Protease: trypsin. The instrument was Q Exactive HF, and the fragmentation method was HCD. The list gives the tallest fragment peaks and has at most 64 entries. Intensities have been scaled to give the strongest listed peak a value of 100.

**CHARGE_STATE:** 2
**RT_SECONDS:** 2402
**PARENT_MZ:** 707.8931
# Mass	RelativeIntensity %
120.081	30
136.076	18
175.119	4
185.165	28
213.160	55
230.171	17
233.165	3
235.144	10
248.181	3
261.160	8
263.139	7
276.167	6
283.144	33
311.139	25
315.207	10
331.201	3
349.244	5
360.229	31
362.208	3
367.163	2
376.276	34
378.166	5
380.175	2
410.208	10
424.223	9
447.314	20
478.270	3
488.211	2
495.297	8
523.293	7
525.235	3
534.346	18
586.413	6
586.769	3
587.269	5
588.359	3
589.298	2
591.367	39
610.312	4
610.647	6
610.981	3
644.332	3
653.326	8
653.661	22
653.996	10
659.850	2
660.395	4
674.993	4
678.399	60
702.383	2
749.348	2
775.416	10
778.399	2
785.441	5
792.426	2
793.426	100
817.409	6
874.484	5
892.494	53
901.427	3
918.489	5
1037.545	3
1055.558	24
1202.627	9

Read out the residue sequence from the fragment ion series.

The 2+ precursor ion, m/z 707.8931, has neutral mass 1413.772 Da.

For the y series, read from the C-terminus and start from water plus a proton (19.018):
y1 376.276: +357.258 = K(+229.16)
y2 447.314: +71.038 = A
y3 534.346: +87.032 = S
y4 591.367: +57.021 = G
y5 678.399: +87.032 = S
y6 793.426: +115.027 = D
y7 892.494: +99.068 = V
y8 1055.558: +163.064 = Y
y9 1202.627: +147.069 = F
Step from the final y ion to the whole peptide (MH+): 212.15 = a gap consistent with L/I + V

With a proton (1.007) as the starting point, the b ladder from the N-terminus reads:
b2 213.160: +212.153 = a gap consistent with L/I + V
b3 360.229: +147.069 = F
b4 523.293: +163.064 = Y

From these steps alone: [212.153]FYVDSGSAK(+229.16).

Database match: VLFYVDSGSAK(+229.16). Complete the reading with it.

The gap of 212.153 is VL, calculated 212.152.
Its calculated mass is 1413.771 Da, and the precursor gives 1413.772.

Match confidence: 99%
Ion assignments:
* 376.276 = y1
* 447.314 = y2
* 534.346 = y3
* 591.367 = y4
* 678.399 = y5
* 793.426 = y6
* 892.494 = y7
* 1055.558 = y8
* 1202.627 = y9
* 213.160 = b2
* 360.229 = b3
* 523.293 = b4
* 660.395 = y5-18
* 775.416 = y6-18
* 874.484 = y7-18
* 1037.545 = y8-18
* 185.165 = a2
* 495.297 = a4
* 233.165 = int. LF-28
* 235.144 = int. YV-28
* 261.160 = int. LF
* 263.139 = int. YV
* 283.144 = int. FY-28
* 311.139 = int. FY
* 378.166 = int. YVD
* 410.208 = int. FYV
* 424.223 = int. LFY
* 525.235 = int. FYVD
* 120.081 = Imm-F
* 136.076 = Imm-Y
* 230.171 = cleaved tag